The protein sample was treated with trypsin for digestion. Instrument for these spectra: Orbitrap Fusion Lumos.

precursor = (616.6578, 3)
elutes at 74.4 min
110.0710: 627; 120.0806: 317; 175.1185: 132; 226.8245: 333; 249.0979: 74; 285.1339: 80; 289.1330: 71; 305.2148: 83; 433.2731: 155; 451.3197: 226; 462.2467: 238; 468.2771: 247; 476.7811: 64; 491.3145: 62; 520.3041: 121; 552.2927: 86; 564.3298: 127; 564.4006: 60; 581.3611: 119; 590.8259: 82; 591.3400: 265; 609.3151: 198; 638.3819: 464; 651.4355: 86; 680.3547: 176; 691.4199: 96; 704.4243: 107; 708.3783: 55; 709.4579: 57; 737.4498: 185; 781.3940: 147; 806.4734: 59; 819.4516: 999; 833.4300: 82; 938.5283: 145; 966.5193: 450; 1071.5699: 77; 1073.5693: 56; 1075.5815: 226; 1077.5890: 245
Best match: [TMTpro]-YIGVSNETAFGVMR
Posterior probability: 99%
Modified residues: a TMTpro tag on the N-terminus | Precursor error: -3.0 ppm | Explained intensity: 35% | Bonds covered: 10 of 13
Labelled peaks: 638.3819 (b3), 120.0806 (F immonium), 468.2771 (b1), 462.2467 (y4), 609.3151 (y5), 737.4498 (b4), 680.3547 (y6), 781.3940 (y7), 938.5283 (b6), 175.1185 (y1), 581.3611 (b2), 305.2148 (cleaved tag), 289.1330 (y2-NH3), 806.4734 (b5-H2O), 709.4579 (a4)